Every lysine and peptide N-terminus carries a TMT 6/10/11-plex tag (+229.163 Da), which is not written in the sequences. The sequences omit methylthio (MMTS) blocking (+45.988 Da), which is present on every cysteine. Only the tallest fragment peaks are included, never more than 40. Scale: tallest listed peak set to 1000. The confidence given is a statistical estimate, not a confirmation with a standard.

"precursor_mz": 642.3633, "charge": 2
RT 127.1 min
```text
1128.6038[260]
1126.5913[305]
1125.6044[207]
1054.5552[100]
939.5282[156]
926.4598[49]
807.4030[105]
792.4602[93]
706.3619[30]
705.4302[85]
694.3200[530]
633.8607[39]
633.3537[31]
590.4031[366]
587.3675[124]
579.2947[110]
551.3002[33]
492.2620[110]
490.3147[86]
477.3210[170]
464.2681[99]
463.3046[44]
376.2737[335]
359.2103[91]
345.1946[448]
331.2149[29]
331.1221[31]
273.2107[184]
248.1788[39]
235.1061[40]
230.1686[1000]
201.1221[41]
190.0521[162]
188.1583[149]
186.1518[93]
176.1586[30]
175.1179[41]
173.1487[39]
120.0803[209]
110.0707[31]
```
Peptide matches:
#1 DFSDITK, probability 0.99
Formula: C52[13C]8H96N10[15N]2O18; Mass error: -4.2 ppm; Backbone bonds with an ion: 6 of 6; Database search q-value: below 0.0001; Measured neutral mass: 1282.712 Da; Order not fixed by the main ion series: none
Explained peaks:
imm F: 120.08
tag ion: 230.17
FS internal: 235.11
b1: 345.19
y1: 376.27
a2: 464.27
y2: 477.32
b2: 492.26
a3: 551.30
b3: 579.29
y3: 590.40
precursor-H2O(2+): 633.35
precursor-H2O(2+) 13C: 633.86
b4: 694.32
y4: 705.43
y5: 792.46
b5: 807.40
y6: 939.53

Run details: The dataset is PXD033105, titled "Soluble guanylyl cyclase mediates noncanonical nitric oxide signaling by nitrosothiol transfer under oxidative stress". The study's record names Mus musculus and Rattus norvegicus. Proteolysis was carried out with trypsin. The mass spectrometer used for acquisition was Q Exactive HF.